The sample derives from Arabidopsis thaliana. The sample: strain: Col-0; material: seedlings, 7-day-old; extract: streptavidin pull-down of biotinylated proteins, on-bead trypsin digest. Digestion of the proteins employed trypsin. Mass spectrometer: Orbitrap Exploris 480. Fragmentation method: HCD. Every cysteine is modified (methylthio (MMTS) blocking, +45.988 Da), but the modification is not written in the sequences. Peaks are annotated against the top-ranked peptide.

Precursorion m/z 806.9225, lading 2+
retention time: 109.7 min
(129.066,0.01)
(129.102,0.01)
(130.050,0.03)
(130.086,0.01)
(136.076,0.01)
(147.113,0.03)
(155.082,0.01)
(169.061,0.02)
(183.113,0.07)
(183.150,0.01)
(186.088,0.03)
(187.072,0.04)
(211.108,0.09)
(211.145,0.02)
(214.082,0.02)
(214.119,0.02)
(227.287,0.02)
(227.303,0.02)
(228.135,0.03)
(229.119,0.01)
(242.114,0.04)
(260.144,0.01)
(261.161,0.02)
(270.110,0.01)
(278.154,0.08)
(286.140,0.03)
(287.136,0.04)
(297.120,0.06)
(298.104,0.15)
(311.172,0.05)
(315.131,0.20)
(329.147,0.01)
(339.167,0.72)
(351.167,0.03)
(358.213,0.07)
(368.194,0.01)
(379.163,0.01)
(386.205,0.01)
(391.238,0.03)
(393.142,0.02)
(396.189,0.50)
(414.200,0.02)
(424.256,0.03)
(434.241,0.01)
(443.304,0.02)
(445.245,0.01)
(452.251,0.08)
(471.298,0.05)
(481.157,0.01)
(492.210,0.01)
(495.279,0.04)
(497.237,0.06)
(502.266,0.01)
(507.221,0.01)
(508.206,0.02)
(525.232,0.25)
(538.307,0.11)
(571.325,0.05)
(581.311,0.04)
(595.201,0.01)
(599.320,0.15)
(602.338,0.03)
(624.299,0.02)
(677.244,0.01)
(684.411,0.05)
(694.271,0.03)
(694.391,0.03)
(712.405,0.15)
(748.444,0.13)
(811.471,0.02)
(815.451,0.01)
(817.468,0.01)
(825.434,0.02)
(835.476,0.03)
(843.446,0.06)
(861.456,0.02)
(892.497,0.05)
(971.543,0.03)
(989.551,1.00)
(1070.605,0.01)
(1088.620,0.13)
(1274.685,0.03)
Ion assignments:
y1 +K: 147.113
y2 +M: 278.154
y3 +I: 391.238
y4 +F: 538.307
y6 +PI: 748.444
y7 +S: 835.476
y8 +G: 892.497
y9 +P: 989.551
y9^2+: 495.279
y10 +V: 1088.620
y12 +GE: 1274.685
b2 +[-17.0265]-QV: 211.108
b3 +Q: 339.167
b4 +G: 396.189
b5 +E: 525.232
b6 +V: 624.299
y1-18: 129.102
y1-17: 130.086
y2-18: 260.144
y7-18: 817.468
y9-18: 971.543
y10-18: 1070.605
b4-17: 379.163
b5-18: 507.221
b5-17: 508.206
a2: 183.113
a3: 311.172
a4: 368.194
a5: 497.237
int PG: 155.082
int GE-18: 169.061
int PI-28: 183.150
int QG: 186.088
int GE: 187.072
int PI: 211.145
int VQ: 228.135
int EV: 229.119
int PGS: 242.114
int IF: 261.161
int GEV: 286.140
int QGE-18: 297.120
int QGE: 315.131
int PIF: 358.213
int VQGE: 414.200
int SPIF: 445.245
int PGSPI: 452.251
int PIFI: 471.298
int PGSPIF: 599.320
int PIFIM: 602.338
Interpretation: [-17.0265]-QVQGEVPGSPIFIMK - very strong
PTMs: cyclisation to pyroglutamate on the N-terminus; Elemental formula: C74H117N17O21S; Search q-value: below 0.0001; Measured neutral mass: 1611.830 Da; Residues whose order the peaks leave open: Q1-V2, P10-I11